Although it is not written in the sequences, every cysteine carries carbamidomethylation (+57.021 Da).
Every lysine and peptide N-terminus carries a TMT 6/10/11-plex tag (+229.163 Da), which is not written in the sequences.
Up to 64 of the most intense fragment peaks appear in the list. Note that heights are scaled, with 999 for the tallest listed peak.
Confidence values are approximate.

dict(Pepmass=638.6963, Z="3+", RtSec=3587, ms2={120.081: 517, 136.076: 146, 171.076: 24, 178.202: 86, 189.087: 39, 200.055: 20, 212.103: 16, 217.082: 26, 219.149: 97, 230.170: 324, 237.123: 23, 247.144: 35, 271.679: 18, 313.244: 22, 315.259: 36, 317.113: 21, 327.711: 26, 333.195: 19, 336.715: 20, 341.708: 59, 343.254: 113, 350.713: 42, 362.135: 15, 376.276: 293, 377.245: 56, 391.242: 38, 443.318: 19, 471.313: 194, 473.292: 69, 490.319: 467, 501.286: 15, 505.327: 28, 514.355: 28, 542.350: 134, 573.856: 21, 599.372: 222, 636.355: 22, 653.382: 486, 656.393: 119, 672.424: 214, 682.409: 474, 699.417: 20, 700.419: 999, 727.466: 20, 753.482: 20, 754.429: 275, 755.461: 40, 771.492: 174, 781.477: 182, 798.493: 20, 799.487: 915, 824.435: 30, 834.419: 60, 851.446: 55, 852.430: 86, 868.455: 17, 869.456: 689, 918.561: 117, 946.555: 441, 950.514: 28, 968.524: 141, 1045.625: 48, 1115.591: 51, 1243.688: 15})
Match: LQAGTVFVN[Deamidated]TYNK (99%)
Mods: deamidation on N9
Theoretical neutral mass: 1913.0664 Da
Explained intensity: 90%
Backbone bonds with an ion: 12 of 12
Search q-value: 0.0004
Taxon: Mus musculus
Explained peaks: 376.276 (y1); 490.319 (y2); 653.382 (y3); 754.429 (y4); 869.456 (y5); 968.524 (y6); 1115.591 (y7); 343.254 (b1); 471.313 (b2); 542.350 (b3); 599.372 (b4); 700.419 (b5); 799.487 (b6); 946.555 (b7); 1045.625 (b8); 473.292 (y2-NH3); 636.355 (y3-NH3); 851.446 (y5-H2O); 852.430 (y5-NH3); 950.514 (y6-H2O); 682.409 (b5-H2O); 781.477 (b6-H2O); 1243.688 (b10-H2O); 315.259 (a1); 443.318 (a2); 514.355 (a3); 672.424 (a5); 771.492 (a6); 918.561 (a7); 189.087 (int N[Deamidated]T-CO); 217.082 (int N[Deamidated]T); 219.149 (int VF-CO); 247.144 (int VF); 120.081 (imm(F)); 136.076 (imm(Y)); 230.170 (whole tag)

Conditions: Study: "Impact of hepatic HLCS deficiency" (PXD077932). The sample was obtained from Mus musculus. Sample details: run type: fraction series; material: liver; genotype: Hlcs floxed; time: 24 h fasted; tmt mix: eGFP-injected control and iCre-injected Hlcs liver knockout; fraction: 9. The proteins were cleaved with trypsin. Tandem mass spectra were obtained on Orbitrap Fusion Lumos by means of HCD fragmentation.